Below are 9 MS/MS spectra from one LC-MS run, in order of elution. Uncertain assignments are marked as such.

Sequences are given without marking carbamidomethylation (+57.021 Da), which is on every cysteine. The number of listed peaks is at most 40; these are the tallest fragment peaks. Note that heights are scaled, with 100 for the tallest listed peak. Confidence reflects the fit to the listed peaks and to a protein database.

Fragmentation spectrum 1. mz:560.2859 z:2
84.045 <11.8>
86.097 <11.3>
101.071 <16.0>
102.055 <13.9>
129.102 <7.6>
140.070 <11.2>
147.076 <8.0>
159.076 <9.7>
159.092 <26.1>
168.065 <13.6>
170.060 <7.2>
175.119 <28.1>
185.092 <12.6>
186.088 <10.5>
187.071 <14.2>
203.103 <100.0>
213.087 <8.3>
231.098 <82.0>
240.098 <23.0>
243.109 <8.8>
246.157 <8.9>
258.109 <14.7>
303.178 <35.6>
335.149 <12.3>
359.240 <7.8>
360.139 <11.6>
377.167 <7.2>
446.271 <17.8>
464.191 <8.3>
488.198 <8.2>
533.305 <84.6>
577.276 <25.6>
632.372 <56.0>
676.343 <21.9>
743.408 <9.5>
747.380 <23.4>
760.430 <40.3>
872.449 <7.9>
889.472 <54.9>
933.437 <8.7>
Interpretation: TEEQVSSLAR
Chance of being right: 0.99
Close rivals: none found
Fragment matches:
84.045 <11.8> imm E-H2O
86.097 <11.3> imm L/I
101.071 <16.0> imm Q
102.055 <13.9> imm E
129.102 <7.6> none
140.070 <11.2> none
147.076 <8.0> none
159.076 <9.7> none
159.092 <26.1> none
168.065 <13.6> none
170.060 <7.2> none
175.119 <28.1> y(1)
185.092 <12.6> none
186.088 <10.5> none
187.071 <14.2> none
203.103 <100.0> a(2)
213.087 <8.3> b(2)-H2O
231.098 <82.0> b(2)
240.098 <23.0> int(EQ-H2O)
243.109 <8.8> none
246.157 <8.9> y(2)
258.109 <14.7> int(EQ)
303.178 <35.6> none
335.149 <12.3> none
359.240 <7.8> y(3)
360.139 <11.6> b(3)
377.167 <7.2> none
446.271 <17.8> y(4)
464.191 <8.3> none
488.198 <8.2> b(4)
533.305 <84.6> y(5)
577.276 <25.6> none
632.372 <56.0> y(6)
676.343 <21.9> none
743.408 <9.5> y(7)-NH3
747.380 <23.4> none
760.430 <40.3> y(7)
872.449 <7.9> y(8)-NH3
889.472 <54.9> y(8)
933.437 <8.7> none

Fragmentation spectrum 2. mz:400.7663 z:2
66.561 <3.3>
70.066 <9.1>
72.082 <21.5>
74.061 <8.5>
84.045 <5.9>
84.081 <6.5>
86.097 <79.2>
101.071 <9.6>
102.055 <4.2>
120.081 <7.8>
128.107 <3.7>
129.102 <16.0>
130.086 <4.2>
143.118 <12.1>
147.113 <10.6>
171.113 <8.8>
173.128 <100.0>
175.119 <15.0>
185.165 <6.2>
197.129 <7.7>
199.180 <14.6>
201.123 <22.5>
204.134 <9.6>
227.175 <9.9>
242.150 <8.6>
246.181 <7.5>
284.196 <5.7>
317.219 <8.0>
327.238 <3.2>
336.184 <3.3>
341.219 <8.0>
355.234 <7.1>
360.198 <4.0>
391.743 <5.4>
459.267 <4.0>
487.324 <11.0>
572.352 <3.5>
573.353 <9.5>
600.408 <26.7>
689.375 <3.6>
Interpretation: TVIGLAVK
Chance of being right: 0.99
Close rivals: none found
Fragment matches:
66.561 <3.3> none
70.066 <9.1> none
72.082 <21.5> imm V
74.061 <8.5> a(1)
84.045 <5.9> none
84.081 <6.5> imm K-NH3
86.097 <79.2> imm L/I
101.071 <9.6> none
102.055 <4.2> none
120.081 <7.8> none
128.107 <3.7> none
129.102 <16.0> y(1)-H2O
130.086 <4.2> y(1)-NH3
143.118 <12.1> int(IG-CO)
147.113 <10.6> y(1)
171.113 <8.8> int(IG)
173.128 <100.0> a(2)
175.119 <15.0> none
185.165 <6.2> none
197.129 <7.7> none
199.180 <14.6> none
201.123 <22.5> b(2)
204.134 <9.6> none
227.175 <9.9> none
242.150 <8.6> int(GLA)
246.181 <7.5> y(2)
284.196 <5.7> int(IGL)
317.219 <8.0> y(3)
327.238 <3.2> none
336.184 <3.3> none
341.219 <8.0> int(GLAV)
355.234 <7.1> int(IGLA)
360.198 <4.0> none
391.743 <5.4> none
459.267 <4.0> none
487.324 <11.0> y(5)
572.352 <3.5> none
573.353 <9.5> none
600.408 <26.7> y(6)
689.375 <3.6> none

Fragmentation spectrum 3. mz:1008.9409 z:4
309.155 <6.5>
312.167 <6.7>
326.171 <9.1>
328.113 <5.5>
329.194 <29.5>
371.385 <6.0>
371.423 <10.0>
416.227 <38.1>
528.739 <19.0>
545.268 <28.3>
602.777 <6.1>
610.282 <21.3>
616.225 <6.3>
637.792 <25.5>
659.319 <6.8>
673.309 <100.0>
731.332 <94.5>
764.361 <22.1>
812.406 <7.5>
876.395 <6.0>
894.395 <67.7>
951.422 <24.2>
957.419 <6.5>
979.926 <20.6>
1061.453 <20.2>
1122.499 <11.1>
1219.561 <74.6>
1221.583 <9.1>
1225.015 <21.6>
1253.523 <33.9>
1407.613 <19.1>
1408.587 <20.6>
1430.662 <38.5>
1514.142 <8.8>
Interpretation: RRPASEDEDFAAPASGEDGYPDDGPPNPDLYGEESPGR
Chance of being right: 0.90
Close rivals: none found
Fragment matches:
309.155 <6.5> int(PPN)
312.167 <6.7> y(3)-NH3
326.171 <9.1> int(PDL)
328.113 <5.5> int(PDD)
329.194 <29.5> y(3)
371.385 <6.0> none
371.423 <10.0> none
416.227 <38.1> y(4)
528.739 <19.0> b(9)(2+)
545.268 <28.3> y(5)
602.777 <6.1> none
610.282 <21.3> y(11)(2+)
616.225 <6.3> none
637.792 <25.5> b(11)(2+)
659.319 <6.8> none
673.309 <100.0> b(12)(2+)
731.332 <94.5> y(7)
764.361 <22.1> y(14)(2+)
812.406 <7.5> b(7)
876.395 <6.0> y(8)-H2O
894.395 <67.7> y(8)
951.422 <24.2> b(18)(2+)
957.419 <6.5> none
979.926 <20.6> b(19)(2+)
1061.453 <20.2> b(20)(2+)
1122.499 <11.1> y(10)
1219.561 <74.6> y(11)
1221.583 <9.1> none
1225.015 <21.6> b(23)(2+)
1253.523 <33.9> b(24)(2+)
1407.613 <19.1> b(27)(2+)
1408.587 <20.6> none
1430.662 <38.5> y(13)
1514.142 <8.8> none

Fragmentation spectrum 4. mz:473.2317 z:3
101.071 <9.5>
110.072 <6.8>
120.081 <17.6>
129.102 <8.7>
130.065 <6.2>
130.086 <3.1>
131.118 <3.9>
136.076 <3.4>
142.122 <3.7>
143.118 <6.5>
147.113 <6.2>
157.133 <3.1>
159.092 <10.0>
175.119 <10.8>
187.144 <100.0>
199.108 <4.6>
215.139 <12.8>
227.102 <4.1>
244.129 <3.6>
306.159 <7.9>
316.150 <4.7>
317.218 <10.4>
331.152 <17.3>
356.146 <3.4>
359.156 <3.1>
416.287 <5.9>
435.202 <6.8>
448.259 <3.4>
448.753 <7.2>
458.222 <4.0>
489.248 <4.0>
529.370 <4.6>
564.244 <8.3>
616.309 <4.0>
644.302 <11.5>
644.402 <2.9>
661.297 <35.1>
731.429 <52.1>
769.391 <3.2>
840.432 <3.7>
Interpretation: KDDVWIPEEMR
Chance of being right: 0.99
Close rivals: none found
Fragment matches:
101.071 <9.5> none
110.072 <6.8> none
120.081 <17.6> none
129.102 <8.7> none
130.065 <6.2> none
130.086 <3.1> none
131.118 <3.9> none
136.076 <3.4> none
142.122 <3.7> none
143.118 <6.5> none
147.113 <6.2> none
157.133 <3.1> none
159.092 <10.0> imm W
175.119 <10.8> y(1)
187.144 <100.0> none
199.108 <4.6> none
215.139 <12.8> none
227.102 <4.1> b(2)-NH3
244.129 <3.6> b(2)
306.159 <7.9> y(2)
316.150 <4.7> none
317.218 <10.4> none
331.152 <17.3> y(5)(2+)
356.146 <3.4> int(PEE)
359.156 <3.1> b(3)
416.287 <5.9> none
435.202 <6.8> y(3)
448.259 <3.4> none
448.753 <7.2> none
458.222 <4.0> b(4)
489.248 <4.0> none
529.370 <4.6> none
564.244 <8.3> y(4)
616.309 <4.0> a(5)
644.302 <11.5> b(5)
644.402 <2.9> none
661.297 <35.1> y(5)
731.429 <52.1> none
769.391 <3.2> none
840.432 <3.7> none

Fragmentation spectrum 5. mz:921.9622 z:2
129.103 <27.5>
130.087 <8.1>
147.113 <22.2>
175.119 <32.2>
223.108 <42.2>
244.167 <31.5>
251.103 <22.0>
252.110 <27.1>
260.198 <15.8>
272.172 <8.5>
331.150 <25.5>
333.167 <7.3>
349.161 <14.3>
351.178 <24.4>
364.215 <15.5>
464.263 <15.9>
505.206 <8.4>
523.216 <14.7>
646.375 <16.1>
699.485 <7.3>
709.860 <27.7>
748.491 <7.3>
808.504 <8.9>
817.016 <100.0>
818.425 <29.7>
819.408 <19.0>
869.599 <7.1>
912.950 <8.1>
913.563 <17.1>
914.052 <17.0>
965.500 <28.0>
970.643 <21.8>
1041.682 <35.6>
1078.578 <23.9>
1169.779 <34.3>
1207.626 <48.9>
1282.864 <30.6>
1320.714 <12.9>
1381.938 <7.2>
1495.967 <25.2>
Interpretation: SYGNTIELFGDEKEIK
Chance of being right: 0.99
Close rivals: none found
Fragment matches:
129.103 <27.5> y(1)-H2O
130.087 <8.1> y(1)-NH3
147.113 <22.2> y(1)
175.119 <32.2> none
223.108 <42.2> a(2)
244.167 <31.5> none
251.103 <22.0> b(2)
252.110 <27.1> none
260.198 <15.8> y(2)
272.172 <8.5> none
331.150 <25.5> none
333.167 <7.3> none
349.161 <14.3> none
351.178 <24.4> none
364.215 <15.5> none
464.263 <15.9> none
505.206 <8.4> b(5)-H2O
523.216 <14.7> b(5)
646.375 <16.1> y(5)
699.485 <7.3> none
709.860 <27.7> none
748.491 <7.3> none
808.504 <8.9> none
817.016 <100.0> none
818.425 <29.7> y(7)
819.408 <19.0> none
869.599 <7.1> none
912.950 <8.1> parent-H2O(2+)
913.563 <17.1> none
914.052 <17.0> none
965.500 <28.0> y(8)
970.643 <21.8> none
1041.682 <35.6> none
1078.578 <23.9> y(9)
1169.779 <34.3> none
1207.626 <48.9> y(10)
1282.864 <30.6> none
1320.714 <12.9> y(11)
1381.938 <7.2> none
1495.967 <25.2> none

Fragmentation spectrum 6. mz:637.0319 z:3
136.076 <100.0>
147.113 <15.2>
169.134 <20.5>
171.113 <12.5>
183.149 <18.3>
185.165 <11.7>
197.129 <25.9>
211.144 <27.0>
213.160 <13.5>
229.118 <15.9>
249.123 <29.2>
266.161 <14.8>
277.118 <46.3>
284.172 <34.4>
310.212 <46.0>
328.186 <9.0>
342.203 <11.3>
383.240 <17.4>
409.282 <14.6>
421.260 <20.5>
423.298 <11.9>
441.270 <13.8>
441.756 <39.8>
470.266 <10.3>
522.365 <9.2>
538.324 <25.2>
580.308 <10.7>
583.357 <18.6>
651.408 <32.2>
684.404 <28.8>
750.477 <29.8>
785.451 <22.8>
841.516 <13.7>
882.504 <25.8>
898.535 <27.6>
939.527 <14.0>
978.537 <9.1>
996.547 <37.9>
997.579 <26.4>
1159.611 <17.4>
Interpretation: LPVIVEVYGGPTTTVVHK
Chance of being right: 0.99
Close rivals: none found
Fragment matches:
136.076 <100.0> imm Y
147.113 <15.2> y(1)
169.134 <20.5> int(PV-CO)
171.113 <12.5> none
183.149 <18.3> a(2)
185.165 <11.7> int(VI-CO)
197.129 <25.9> int(PV)
211.144 <27.0> b(2)
213.160 <13.5> int(VI)
229.118 <15.9> int(VE)
249.123 <29.2> none
266.161 <14.8> y(2)-H2O
277.118 <46.3> none
284.172 <34.4> y(2)
310.212 <46.0> b(3)
328.186 <9.0> int(VEV)
342.203 <11.3> int(IVE)
383.240 <17.4> y(3)
409.282 <14.6> int(PVIV)
421.260 <20.5> none
423.298 <11.9> b(4)
441.270 <13.8> int(VIVE)
441.756 <39.8> y(8)(2+)
470.266 <10.3> y(9)(2+)
522.365 <9.2> b(5)
538.324 <25.2> int(PVIVE)
580.308 <10.7> y(11)(2+)
583.357 <18.6> y(5)
651.408 <32.2> b(6)
684.404 <28.8> y(6)
750.477 <29.8> b(7)
785.451 <22.8> y(7)
841.516 <13.7> none
882.504 <25.8> y(8)
898.535 <27.6> none
939.527 <14.0> y(9)
978.537 <9.1> y(10)-H2O
996.547 <37.9> y(10)
997.579 <26.4> none
1159.611 <17.4> y(11)

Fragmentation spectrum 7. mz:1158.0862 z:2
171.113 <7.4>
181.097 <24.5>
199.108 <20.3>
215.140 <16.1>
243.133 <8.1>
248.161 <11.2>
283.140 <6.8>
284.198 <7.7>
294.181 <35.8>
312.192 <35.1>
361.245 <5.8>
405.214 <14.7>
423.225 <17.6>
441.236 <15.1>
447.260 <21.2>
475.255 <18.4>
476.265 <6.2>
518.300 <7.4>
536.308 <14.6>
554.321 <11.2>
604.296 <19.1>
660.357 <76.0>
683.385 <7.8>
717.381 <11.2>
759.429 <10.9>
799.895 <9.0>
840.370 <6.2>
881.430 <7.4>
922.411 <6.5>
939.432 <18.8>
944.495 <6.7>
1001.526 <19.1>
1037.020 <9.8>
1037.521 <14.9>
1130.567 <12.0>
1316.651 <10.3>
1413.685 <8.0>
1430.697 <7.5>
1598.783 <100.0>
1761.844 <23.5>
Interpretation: EIPTLYPANWEGGQVPSDITK
Chance of being right: 0.99
Close rivals: none found
Fragment matches:
171.113 <7.4> int(PT-CO)
181.097 <24.5> int(PT-H2O)
199.108 <20.3> int(PT)
215.140 <16.1> a(2)
243.133 <8.1> b(2)
248.161 <11.2> y(2)
283.140 <6.8> int(PAN)
284.198 <7.7> none
294.181 <35.8> none
312.192 <35.1> a(3)
361.245 <5.8> y(3)
405.214 <14.7> none
423.225 <17.6> b(4)-H2O
441.236 <15.1> b(4)
447.260 <21.2> none
475.255 <18.4> int(PTLY)
476.265 <6.2> y(4)
518.300 <7.4> none
536.308 <14.6> b(5)-H2O
554.321 <11.2> b(5)
604.296 <19.1> none
660.357 <76.0> y(6)
683.385 <7.8> none
717.381 <11.2> b(6)
759.429 <10.9> y(7)
799.895 <9.0> y(15)(2+)
840.370 <6.2> none
881.430 <7.4> y(16)(2+)
922.411 <6.5> none
939.432 <18.8> none
944.495 <6.7> y(9)
1001.526 <19.1> y(10)
1037.020 <9.8> y(19)(2+)
1037.521 <14.9> y(19)(2+) iso1
1130.567 <12.0> y(11)
1316.651 <10.3> y(12)
1413.685 <8.0> y(13)-NH3
1430.697 <7.5> y(13)
1598.783 <100.0> y(15)
1761.844 <23.5> y(16)

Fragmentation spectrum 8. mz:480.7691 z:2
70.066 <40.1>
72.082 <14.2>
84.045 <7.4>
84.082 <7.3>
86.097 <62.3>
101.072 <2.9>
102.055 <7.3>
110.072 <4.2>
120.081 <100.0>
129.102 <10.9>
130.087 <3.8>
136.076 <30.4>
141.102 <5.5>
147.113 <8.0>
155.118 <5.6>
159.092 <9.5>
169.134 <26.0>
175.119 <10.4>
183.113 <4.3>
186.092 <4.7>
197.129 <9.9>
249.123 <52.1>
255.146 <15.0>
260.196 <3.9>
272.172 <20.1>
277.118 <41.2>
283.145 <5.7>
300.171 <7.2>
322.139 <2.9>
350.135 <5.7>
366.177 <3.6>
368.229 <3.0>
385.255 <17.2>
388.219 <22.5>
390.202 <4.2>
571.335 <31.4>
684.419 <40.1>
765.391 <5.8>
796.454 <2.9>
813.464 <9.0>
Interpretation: FELWLPR
Chance of being right: 0.99
Close rivals: none found
Fragment matches:
70.066 <40.1> imm P
72.082 <14.2> none
84.045 <7.4> imm E-H2O
84.082 <7.3> none
86.097 <62.3> imm L/I
101.072 <2.9> none
102.055 <7.3> imm E
110.072 <4.2> none
120.081 <100.0> imm F
129.102 <10.9> none
130.087 <3.8> none
136.076 <30.4> none
141.102 <5.5> none
147.113 <8.0> none
155.118 <5.6> none
159.092 <9.5> imm W
169.134 <26.0> none
175.119 <10.4> y(1)
183.113 <4.3> none
186.092 <4.7> none
197.129 <9.9> none
249.123 <52.1> a(2)
255.146 <15.0> y(2)-NH3
260.196 <3.9> none
272.172 <20.1> y(2)
277.118 <41.2> b(2)
283.145 <5.7> none
300.171 <7.2> int(LW)
322.139 <2.9> none
350.135 <5.7> none
366.177 <3.6> none
368.229 <3.0> y(3)-NH3
385.255 <17.2> y(3)
388.219 <22.5> none
390.202 <4.2> b(3)
571.335 <31.4> y(4)
684.419 <40.1> y(5)
765.391 <5.8> none
796.454 <2.9> none
813.464 <9.0> y(6)

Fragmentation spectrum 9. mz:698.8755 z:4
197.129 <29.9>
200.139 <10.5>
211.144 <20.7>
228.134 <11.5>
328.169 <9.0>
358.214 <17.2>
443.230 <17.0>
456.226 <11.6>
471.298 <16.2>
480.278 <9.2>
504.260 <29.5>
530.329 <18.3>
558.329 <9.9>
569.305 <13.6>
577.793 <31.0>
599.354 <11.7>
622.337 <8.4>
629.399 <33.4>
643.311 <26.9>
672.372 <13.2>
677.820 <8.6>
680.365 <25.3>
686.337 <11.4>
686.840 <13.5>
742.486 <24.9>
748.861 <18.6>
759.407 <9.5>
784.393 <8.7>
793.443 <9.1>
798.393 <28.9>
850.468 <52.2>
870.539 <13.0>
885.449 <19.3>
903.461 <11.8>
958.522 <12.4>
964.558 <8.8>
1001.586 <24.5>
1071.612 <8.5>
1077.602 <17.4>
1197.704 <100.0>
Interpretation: RPESVIGMHFMNPVPVMQLVEIIR
Chance of being right: 0.65
Close rivals: RPESVIGMHFMNPVPVMQLVELIR - 0.25
Fragment matches (top candidate):
197.129 <29.9> int(PV)
200.139 <10.5> none
211.144 <20.7> none
228.134 <11.5> none
328.169 <9.0> int(PVM)
358.214 <17.2> none
443.230 <17.0> none
456.226 <11.6> int(PVMQ)
471.298 <16.2> none
480.278 <9.2> none
504.260 <29.5> b(9)(2+)
530.329 <18.3> y(4)
558.329 <9.9> none
569.305 <13.6> b(5)
577.793 <31.0> b(10)(2+)
599.354 <11.7> y(10)(2+)
622.337 <8.4> none
629.399 <33.4> y(5)
643.311 <26.9> b(11)(2+)
672.372 <13.2> none
677.820 <8.6> none
680.365 <25.3> none
686.337 <11.4> none
686.840 <13.5> none
742.486 <24.9> y(6)
748.861 <18.6> b(13)(2+)
759.407 <9.5> none
784.393 <8.7> none
793.443 <9.1> none
798.393 <28.9> b(14)(2+)
850.468 <52.2> none
870.539 <13.0> y(7)
885.449 <19.3> none
903.461 <11.8> none
958.522 <12.4> none
964.558 <8.8> none
1001.586 <24.5> y(8)
1071.612 <8.5> none
1077.602 <17.4> none
1197.704 <100.0> y(10)

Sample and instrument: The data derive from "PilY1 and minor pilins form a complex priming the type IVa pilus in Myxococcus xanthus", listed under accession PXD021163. Organism of origin: Myxococcus xanthus DK 1622. Conditions of this sample: strain: DK1622 derivative. Proteins were cut into peptides with trypsin. Recorded on Q Exactive.